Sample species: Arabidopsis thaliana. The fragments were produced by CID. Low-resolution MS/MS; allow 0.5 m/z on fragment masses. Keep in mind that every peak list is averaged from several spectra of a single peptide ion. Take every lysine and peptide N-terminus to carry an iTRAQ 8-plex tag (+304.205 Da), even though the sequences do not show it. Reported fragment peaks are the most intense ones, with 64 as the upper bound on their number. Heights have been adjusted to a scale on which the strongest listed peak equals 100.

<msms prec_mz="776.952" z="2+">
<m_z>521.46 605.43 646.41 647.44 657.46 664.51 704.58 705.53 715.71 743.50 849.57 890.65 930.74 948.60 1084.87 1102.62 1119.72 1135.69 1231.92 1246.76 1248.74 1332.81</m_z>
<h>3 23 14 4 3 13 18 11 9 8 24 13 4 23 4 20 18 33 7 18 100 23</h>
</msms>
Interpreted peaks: 605.43 (y3 +GPK), 704.58 (y4 +V), 890.65 (y6 +GE), 1135.69 (y8 +MN), 849.57 (b5), 948.60 (b6 +V), 1102.62 (b8 +GP), 646.41 (b3-NH3), 930.74 (b6-H2O), 521.46 (a2), 647.44 (b3-NH3 iso1)
Proposed sequence: LMNGEVGPK (prob. 0.99)
Modifications: only the fixed ones; Calculated mass: 1551.8904 Da; Share of listed intensity explained: 46%; Cleavages seen: 5 of 8; Protein: Aconitate hydratase 3, mitochondrial (ACO3, Q9SIB9); Protein positions: 829-837; Protein's organism: Arabidopsis thaliana; Stretches of unproven order: M2-N3, G4-E5, G7-P8